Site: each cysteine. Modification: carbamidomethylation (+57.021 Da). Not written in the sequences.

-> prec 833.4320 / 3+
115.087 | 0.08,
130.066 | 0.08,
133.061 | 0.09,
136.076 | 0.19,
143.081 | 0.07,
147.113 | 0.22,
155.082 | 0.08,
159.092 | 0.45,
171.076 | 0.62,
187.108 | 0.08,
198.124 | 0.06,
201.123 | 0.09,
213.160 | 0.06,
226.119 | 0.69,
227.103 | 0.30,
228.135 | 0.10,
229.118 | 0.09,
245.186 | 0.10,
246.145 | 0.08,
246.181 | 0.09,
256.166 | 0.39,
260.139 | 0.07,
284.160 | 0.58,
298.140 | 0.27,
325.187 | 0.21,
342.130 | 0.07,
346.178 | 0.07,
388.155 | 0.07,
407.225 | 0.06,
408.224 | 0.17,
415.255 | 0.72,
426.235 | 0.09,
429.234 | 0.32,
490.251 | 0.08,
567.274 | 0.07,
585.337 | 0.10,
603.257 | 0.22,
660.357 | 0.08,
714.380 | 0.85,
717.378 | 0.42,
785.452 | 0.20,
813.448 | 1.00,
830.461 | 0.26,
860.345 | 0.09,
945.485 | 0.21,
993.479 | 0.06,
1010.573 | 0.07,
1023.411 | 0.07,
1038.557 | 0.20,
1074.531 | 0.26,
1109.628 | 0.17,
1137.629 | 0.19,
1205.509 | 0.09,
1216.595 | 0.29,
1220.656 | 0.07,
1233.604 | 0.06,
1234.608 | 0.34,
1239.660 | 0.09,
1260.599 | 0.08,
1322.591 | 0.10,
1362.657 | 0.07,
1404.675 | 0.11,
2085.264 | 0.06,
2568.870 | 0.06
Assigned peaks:
- y1+, 147.113
- imm(W), 159.092
- internal-IGG, 228.135
- y2+, 246.181
- internal-VPQ, 325.187
- b7++, 407.225
- internal-PQVT, 426.235
- internal-ETVV, 429.234
- y4+, 490.251
- b5+, 585.337
- y6+, 660.357
- b6+, 714.380
- y7+, 717.378
- a7+, 785.452
- b7+, 813.448
- y8+, 830.461
- y9+, 945.485
- b9+, 1038.557
- y10+, 1074.531
- a10+, 1109.628
- b10+, 1137.629
- b11-H2O+, 1220.656
Sequence: RETVVEVPQVTWEDIGGLEDVK
How sure: 99%
Calculated monoisotopic mass: 2497.2700 Da
Intensity explained: 44%
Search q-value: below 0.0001
From protein: Transitional endoplasmic reticulum ATPase (VCP, P55072)
Protein's organism: Homo sapiens
Observed mass: 2497.274 Da
Cleavage: one end was not made by the enzyme
Order taken from the database: R1-V5, P8-Q9, T11-W12, G17-L18, E19-D20

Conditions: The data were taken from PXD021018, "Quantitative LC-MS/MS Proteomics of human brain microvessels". Organism: Homo sapiens. Experimental condition: material: brain microvessels; extract: tryptic peptides (FASP). The protease here was trypsin. Instrument used: Q Exactive HF. Fragmentation used: HCD.